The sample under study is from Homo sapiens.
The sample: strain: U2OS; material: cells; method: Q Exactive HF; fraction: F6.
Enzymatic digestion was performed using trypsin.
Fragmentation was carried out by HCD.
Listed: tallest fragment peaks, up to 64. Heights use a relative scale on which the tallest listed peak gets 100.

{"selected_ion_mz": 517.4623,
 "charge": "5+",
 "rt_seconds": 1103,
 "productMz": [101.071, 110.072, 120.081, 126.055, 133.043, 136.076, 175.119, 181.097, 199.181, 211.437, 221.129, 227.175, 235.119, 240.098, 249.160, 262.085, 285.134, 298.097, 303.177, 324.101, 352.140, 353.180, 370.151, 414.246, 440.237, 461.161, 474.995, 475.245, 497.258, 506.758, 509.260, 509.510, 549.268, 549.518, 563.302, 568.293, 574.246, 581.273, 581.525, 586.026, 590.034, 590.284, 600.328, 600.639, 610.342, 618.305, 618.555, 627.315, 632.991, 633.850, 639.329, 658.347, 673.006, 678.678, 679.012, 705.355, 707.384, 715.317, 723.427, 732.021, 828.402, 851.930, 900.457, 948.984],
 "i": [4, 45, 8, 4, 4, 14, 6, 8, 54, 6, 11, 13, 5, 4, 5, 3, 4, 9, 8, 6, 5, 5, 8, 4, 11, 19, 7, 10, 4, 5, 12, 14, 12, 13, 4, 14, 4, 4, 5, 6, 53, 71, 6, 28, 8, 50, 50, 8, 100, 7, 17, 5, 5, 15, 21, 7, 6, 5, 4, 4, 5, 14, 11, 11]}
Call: LLYC[Carbamidomethyl]HPPPGRDPVTFQHQHQR
Confidence: very high, 99%
Modifications: carbamidomethylation on C4
Chemical formula: C115H171N37O30S
Matched intensity: 51%
Bond coverage: 12 of 20
Species: Homo sapiens
Neutral mass: 2582.275 Da
Matched peaks: 101.071 (Imm-Q), 110.072 (Imm-H), 120.081 (Imm-F), 133.043 (Imm-C(cam)), 136.076 (Imm-Y), 175.119 (y1), 199.181 (a2), 227.175 (b2), 235.119 (HP internal), 298.097 (C[Carbamidomethyl]H internal), 303.177 (y2), 324.101 (YC[Carbamidomethyl] internal), 353.180 (y5²⁺), 440.237 (y3), 461.161 (YC[Carbamidomethyl]H internal), 568.293 (y4), 574.246 (LYC[Carbamidomethyl]H internal), 600.639 (y15³⁺), 632.991 (y16³⁺), 639.329 (y10²⁺), 678.678 (y17³⁺), 679.012 (y17³⁺ M+1), 705.355 (y5), 732.021 (y18³⁺), 851.930 (y14²⁺), 900.457 (y15²⁺), 948.984 (y16²⁺)